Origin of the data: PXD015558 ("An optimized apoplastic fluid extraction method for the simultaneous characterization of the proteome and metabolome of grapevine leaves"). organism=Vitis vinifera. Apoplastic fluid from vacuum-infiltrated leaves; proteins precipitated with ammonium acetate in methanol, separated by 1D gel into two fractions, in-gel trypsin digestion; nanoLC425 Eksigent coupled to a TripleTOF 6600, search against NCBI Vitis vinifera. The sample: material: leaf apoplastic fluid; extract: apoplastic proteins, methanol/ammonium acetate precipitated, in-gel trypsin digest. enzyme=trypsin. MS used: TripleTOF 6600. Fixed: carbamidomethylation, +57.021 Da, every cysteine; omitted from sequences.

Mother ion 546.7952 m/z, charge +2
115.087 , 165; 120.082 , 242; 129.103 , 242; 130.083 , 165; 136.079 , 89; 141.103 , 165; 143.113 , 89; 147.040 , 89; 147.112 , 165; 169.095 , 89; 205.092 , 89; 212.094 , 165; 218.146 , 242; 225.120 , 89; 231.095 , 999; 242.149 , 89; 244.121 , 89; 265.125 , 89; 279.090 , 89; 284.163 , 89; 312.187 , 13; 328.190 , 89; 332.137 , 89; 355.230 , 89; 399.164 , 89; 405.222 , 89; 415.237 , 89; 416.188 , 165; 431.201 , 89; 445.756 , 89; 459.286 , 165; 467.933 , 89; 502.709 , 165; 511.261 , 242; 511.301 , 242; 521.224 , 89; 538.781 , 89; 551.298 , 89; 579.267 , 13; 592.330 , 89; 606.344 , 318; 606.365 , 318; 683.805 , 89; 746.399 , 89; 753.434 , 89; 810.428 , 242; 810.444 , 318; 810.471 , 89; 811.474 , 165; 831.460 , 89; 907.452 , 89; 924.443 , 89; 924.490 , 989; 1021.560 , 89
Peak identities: 147.112 (y1 +K) | 218.146 (y2 +A) | 459.286 (y4 +LQ) | 606.365 (y5 +F) | 753.434 (y6 +F) | 810.444 (y7 +G) | 924.490 (y8 +N) | 1021.560 (y9 +P) | 511.261 (y9²⁺) | 169.095 (b2 +AP) | 129.103 (y1-H2O) | 130.083 (y1-NH3) | 328.190 (y3-H2O) | 907.452 (y8-NH3) | 265.125 (b3-H2O) | 141.103 (a2) | 416.188 (internal PNGF) | 120.082 (immonium F)
Possible sequences:
  APNGFFLQAK - confident
Modifications: none | Formula: C52H77N13O13 | Calculated mass: 1091.5764 Da | Matched intensity: 45% | Bond coverage: 8 of 9 | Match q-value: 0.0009 | Observed mass: 1091.576 Da | Residues whose order the peaks leave open: L7-Q8